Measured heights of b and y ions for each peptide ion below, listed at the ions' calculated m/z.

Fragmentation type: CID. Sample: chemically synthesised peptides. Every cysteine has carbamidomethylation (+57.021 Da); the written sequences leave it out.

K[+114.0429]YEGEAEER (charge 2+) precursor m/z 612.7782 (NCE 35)
* pico 175.119 intens. 20 = y1
* pico 304.162 intens. 370 = y2
* pico 361.161 intens. 30 = b5++
* pico 406.208 intens. 280 = b2
* pico 433.204 intens. 270 = y3
* pico 491.709 intens. 20 = y8++
* pico 504.241 intens. 320 = y4
* pico 535.251 intens. 410 = b3
* pico 592.273 intens. 80 = b4
* pico 633.284 intens. 140 = y5
* pico 690.305 intens. 709 = y6
* pico 721.315 intens. 130 = b5
* pico 792.352 intens. 100 = b6
* pico 819.348 intens. 999 = y7
* pico 921.395 intens. 260 = b7
* pico 982.411 intens. 230 = y8
* pico 1050.438 intens. 40 = b8

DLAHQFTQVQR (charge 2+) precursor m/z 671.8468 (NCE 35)
* pico 229.118 intens. 50 = b2
* pico 300.155 intens. 20 = b3
* pico 303.178 intens. 70 = y2
* pico 316.180 intens. 20 = y5++
* pico 356.674 intens. 20 = b6++
* pico 389.714 intens. 10 = y6++
* pico 402.246 intens. 110 = y3
* pico 437.214 intens. 250 = b4
* pico 453.743 intens. 20 = y7++
* pico 520.762 intens. 20 = b9++
* pico 522.273 intens. 999 = y8++
* pico 530.305 intens. 150 = y4
* pico 557.791 intens. 310 = y9++
* pico 565.273 intens. 320 = b5
* pico 584.791 intens. 30 = b10++
* pico 614.333 intens. 440 = y10++
* pico 631.352 intens. 380 = y5
* pico 712.341 intens. 160 = b6
* pico 778.421 intens. 889 = y6
* pico 813.389 intens. 80 = b7
* pico 906.479 intens. 889 = y7
* pico 941.448 intens. 90 = b8
* pico 1040.516 intens. 90 = b9
* pico 1043.538 intens. 160 = y8
* pico 1114.575 intens. 60 = y9
* pico 1168.575 intens. 100 = b10

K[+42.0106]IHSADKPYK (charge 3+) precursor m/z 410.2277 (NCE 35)
* pico 142.602 intens. 20 = b2++
* pico 147.113 intens. 50 = y1
* pico 204.118 intens. 20 = y3++
* pico 254.648 intens. 20 = b4++
* pico 268.166 intens. 70 = y4++
* pico 284.197 intens. 50 = b2
* pico 290.166 intens. 20 = b5++
* pico 310.176 intens. 40 = y2
* pico 325.679 intens. 20 = y5++
* pico 347.680 intens. 50 = b6++
* pico 361.198 intens. 30 = y6++
* pico 404.714 intens. 999 = y7++
* pico 421.256 intens. 70 = b3
* pico 473.243 intens. 310 = y8++
* pico 508.288 intens. 30 = b4
* pico 529.785 intens. 80 = y9++
* pico 535.324 intens. 40 = y4
* pico 541.785 intens. 160 = b9++
* pico 579.325 intens. 30 = b5
* pico 650.351 intens. 40 = y5
* pico 694.352 intens. 120 = b6
* pico 721.388 intens. 10 = y6
* pico 808.420 intens. 20 = y7
* pico 822.447 intens. 20 = b7

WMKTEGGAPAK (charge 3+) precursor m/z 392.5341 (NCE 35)
* pico 147.113 intens. 63 = y1
* pico 158.105 intens. 63 = y3++
* pico 218.150 intens. 16 = y2
* pico 222.134 intens. 16 = y5++
* pico 250.645 intens. 95 = y6++
* pico 315.203 intens. 317 = y3
* pico 318.127 intens. 32 = b2
* pico 338.660 intens. 63 = b5++
* pico 365.690 intens. 111 = y8++
* pico 367.171 intens. 32 = b6++
* pico 386.240 intens. 63 = y4
* pico 429.738 intens. 349 = y9++
* pico 431.200 intens. 32 = b8++
* pico 443.261 intens. 111 = y5
* pico 495.258 intens. 999 = y10++
* pico 500.283 intens. 270 = y6
* pico 515.245 intens. 63 = b10++
* pico 629.325 intens. 79 = y7
* pico 676.312 intens. 16 = b5
* pico 730.373 intens. 111 = y8

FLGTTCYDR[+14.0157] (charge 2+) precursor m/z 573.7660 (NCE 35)
* pico 189.135 intens. 60 = y1
* pico 261.160 intens. 220 = b2
* pico 304.162 intens. 50 = y2
* pico 318.181 intens. 40 = b3
* pico 364.655 intens. 20 = y5++
* pico 419.229 intens. 90 = b4
* pico 443.690 intens. 40 = y7++
* pico 467.225 intens. 60 = y3
* pico 500.232 intens. 100 = y8++
* pico 520.277 intens. 30 = b5
* pico 627.255 intens. 160 = y4
* pico 680.307 intens. 10 = b6
* pico 728.303 intens. 310 = y5
* pico 829.351 intens. 90 = y6
* pico 843.371 intens. 10 = b7
* pico 886.372 intens. 999 = y7
* pico 958.398 intens. 50 = b8
* pico 999.456 intens. 20 = y8